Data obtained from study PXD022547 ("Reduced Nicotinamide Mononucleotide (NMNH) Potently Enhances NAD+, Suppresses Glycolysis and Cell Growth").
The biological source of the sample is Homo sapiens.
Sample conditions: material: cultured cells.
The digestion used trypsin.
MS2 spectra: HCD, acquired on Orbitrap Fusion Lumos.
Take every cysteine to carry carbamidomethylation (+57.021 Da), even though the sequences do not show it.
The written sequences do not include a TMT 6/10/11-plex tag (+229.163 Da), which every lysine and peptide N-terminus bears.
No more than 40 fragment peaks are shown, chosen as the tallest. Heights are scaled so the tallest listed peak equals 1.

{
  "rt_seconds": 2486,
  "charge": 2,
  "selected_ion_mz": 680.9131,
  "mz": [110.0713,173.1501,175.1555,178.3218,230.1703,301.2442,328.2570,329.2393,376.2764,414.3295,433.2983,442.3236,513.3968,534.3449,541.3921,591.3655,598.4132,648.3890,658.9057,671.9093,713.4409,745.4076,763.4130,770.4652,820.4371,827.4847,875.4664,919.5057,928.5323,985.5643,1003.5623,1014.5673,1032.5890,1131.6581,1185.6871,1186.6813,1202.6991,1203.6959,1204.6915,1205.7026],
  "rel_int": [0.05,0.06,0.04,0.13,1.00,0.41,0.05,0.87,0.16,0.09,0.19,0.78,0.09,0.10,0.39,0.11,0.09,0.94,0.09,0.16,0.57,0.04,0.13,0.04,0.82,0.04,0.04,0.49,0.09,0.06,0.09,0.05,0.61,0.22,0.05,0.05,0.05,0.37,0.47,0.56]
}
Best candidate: VLVGDGGTGK
How sure: almost certain, 99%
Monoisotopic mass: 1359.8128 Da; Matched intensity: 77%; From protein: GTP-binding nuclear protein Ran (RAN, P62826); Location: 14-23; Measured neutral mass: 1359.812 Da
Peaks accounted for: intact tag 230.1703 | a(1) 301.2442 | b(1) 329.2393 | y(1) 376.2764 | a(2) 414.3295 | y(2) 433.2983 | b(2) 442.3236 | a(3) 513.3968 | y(3) 534.3449 | b(3) 541.3921 | y(4) 591.3655 | b(4) 598.4132 | y(5) 648.3890 | parent-H2O++ 671.9093 | b(5) 713.4409 | y(6)-H2O 745.4076 | y(6) 763.4130 | b(6) 770.4652 | y(7) 820.4371 | b(7) 827.4847 | y(8) 919.5057 | b(8) 928.5323 | y(9) 1032.5890